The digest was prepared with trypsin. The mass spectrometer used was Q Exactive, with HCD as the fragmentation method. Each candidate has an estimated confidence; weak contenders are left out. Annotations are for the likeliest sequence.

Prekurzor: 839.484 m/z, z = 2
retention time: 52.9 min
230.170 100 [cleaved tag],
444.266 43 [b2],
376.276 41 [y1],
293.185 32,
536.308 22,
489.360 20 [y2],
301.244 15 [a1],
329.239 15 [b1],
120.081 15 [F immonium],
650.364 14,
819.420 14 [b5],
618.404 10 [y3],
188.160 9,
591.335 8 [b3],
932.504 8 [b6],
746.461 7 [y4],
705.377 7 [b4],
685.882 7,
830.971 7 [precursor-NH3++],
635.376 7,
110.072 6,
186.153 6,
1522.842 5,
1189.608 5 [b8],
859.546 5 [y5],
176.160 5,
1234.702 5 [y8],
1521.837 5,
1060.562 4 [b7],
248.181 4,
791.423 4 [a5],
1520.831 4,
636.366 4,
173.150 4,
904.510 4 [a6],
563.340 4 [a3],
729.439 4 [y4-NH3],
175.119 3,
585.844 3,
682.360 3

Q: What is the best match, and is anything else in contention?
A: [TMT6plex]-VDFNNLQELK[TMT6plex]
P(correct): 0.99

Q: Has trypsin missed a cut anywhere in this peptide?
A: Count: 0.

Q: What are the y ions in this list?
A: y1, y2, y3, y4, y5 and y8.

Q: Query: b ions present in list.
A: b1, b2, b3, b4, b5, b6, b7 and b8.